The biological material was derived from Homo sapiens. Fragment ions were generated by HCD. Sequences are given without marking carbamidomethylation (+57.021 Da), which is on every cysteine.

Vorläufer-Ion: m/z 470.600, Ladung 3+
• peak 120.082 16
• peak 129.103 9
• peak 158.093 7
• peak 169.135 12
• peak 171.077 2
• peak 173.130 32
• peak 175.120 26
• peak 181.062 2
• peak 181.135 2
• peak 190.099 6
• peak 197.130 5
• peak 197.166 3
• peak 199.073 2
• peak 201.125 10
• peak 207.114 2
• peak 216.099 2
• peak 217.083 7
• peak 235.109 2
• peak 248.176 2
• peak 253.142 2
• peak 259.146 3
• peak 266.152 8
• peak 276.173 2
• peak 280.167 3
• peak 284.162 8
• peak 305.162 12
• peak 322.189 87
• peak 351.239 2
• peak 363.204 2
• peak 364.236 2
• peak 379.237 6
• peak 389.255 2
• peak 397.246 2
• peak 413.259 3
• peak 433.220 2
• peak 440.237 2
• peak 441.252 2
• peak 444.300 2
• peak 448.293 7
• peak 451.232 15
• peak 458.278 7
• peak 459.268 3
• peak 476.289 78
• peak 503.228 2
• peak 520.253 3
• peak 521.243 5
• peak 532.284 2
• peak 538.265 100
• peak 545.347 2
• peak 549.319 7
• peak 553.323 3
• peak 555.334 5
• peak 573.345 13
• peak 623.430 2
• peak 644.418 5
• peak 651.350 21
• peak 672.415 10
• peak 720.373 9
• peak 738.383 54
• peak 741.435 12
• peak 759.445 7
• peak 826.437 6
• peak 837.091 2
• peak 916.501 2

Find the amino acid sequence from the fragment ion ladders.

Precursor m/z = 470.600, charge = 3+, neutral mass = 1408.778 Da.

y fragments, read from the C-terminus, starting with one water and one proton (19.018):
y1 175.120: +156.102 = R
y2 322.189: +147.069 = F
y3 451.232: +129.043 = E
y4 538.265: +87.033 = S
y5 651.350: +113.085 = L/I
y6 738.383: +87.033 = S
From the last y ion to the whole peptide (MH+): 671.40 = a gap that this step does not resolve

b series, read from the N-terminus, beginning at a proton (1.007):
b2 276.173: +275.166 = a gap (could be F + K, in either order)
b3 363.204: +87.031 = S
b4 476.289: +113.085 = L/I
b5 573.345: +97.056 = P
b6 672.415: +99.070 = V
b7 759.445: +87.030 = S

The steps fix <gap 275.166>SLPVSLSEFR, where a mass stands for residues that they leave open. Mass does not tell L from I, so L stands for either.

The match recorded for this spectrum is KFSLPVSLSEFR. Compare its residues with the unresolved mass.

275.166: KF, 275.163 by calculation
The peptide's calculated mass is 1408.771 Da.

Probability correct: 99%
Matched peaks:
| m/z | ion |
|---|---|
| 120.08 | immonium F |
| 158.09 | y1-NH3 |
| 169.14 | int PV-CO |
| 173.13 | int SL-CO |
| 175.12 | y1 |
| 197.13 | int PV |
| 199.07 | int SE-H2O |
| 201.13 | int SL |
| 207.11 | int FS-CO |
| 217.08 | int SE |
| 235.11 | int FS |
| 248.18 | a2 |
| 259.15 | b2-NH3 |
| 266.15 | int PVS-H2O |
| 276.17 | b2 |
| 284.16 | int PVS |
| 305.16 | y2-NH3 |
| 322.19 | y2 |
| 363.20 | b3 |
| 397.25 | int SLPV |
| 433.22 | y3-H2O |
| 448.29 | a4 |
| 451.23 | y3 |
| 458.28 | b4-H2O |
| 459.27 | b4-NH3 |
| 476.29 | b4 |
| 520.25 | y4-H2O |
| 521.24 | y4-NH3 |
| 538.27 | y4 |
| 545.35 | a5 |
| 555.33 | b5-H2O |
| 573.35 | b5 |
| 644.42 | a6 |
| 651.35 | y5 |
| 672.42 | b6 |
| 720.37 | y6-H2O |
| 738.38 | y6 |
| 741.44 | b7-H2O |
| 759.45 | b7 |
| 916.50 | y8-H2O |